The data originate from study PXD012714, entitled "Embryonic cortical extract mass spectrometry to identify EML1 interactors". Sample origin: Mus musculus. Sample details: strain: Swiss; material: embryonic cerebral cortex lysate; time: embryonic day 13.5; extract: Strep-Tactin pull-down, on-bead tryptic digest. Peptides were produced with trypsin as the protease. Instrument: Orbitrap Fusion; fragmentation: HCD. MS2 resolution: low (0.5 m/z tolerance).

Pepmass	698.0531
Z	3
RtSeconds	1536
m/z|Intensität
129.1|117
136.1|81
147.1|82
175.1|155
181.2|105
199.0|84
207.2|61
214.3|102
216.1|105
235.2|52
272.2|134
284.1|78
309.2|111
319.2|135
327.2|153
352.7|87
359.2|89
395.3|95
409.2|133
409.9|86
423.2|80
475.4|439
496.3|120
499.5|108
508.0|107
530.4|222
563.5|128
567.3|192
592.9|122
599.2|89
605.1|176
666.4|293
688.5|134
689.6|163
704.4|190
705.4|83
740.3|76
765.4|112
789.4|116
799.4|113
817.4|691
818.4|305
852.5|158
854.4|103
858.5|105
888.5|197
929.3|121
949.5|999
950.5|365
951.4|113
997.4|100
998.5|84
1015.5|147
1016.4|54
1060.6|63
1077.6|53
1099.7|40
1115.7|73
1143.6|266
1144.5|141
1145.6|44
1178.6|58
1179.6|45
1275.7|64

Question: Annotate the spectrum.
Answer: 175.1 (y1+ +R); 272.2 (y2+ +P); 359.2 (y3+ +S); 496.3 (y4+ +H); 567.3 (y5+ +A); 284.1 (y5++); 666.4 (y6+ +V); 765.4 (y7+ +V); 852.5 (y8+ +S); 949.5 (y9+ +P); 475.4 (y9++); 1077.6 (y10+ +Q); 1178.6 (y11+ +T); 1275.7 (y12+ +P); 423.2 (b3+ +EHR); 704.4 (b6+ +PAL); 352.7 (b6++); 817.4 (b7+ +L); 409.2 (b7++); 1015.5 (b9+ +PT); 1143.6 (b10+ +Q); 1060.6 (y10-NH3+); 530.4 (y10-H2O++); 499.5 (b9-H2O++); 563.5 (b10-H2O++); 858.5 (b16-H2O++); 789.4 (a7+); 799.4 (b7-H2O+ or b15++); 705.4 (b6+ 13C); 818.4 (b7+ 13C); 950.5 (y9+ 13C); 1016.4 (b9+ 13C); 1144.5 (b10+ 13C); 1179.6 (y11+ 13C)

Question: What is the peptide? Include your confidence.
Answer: EHRPALLPTQPSVVAHSPR (0.99)

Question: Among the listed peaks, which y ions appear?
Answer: y1, y2, y3, y4, y5, y6, y7, y8, y9, y10, y11 and y12.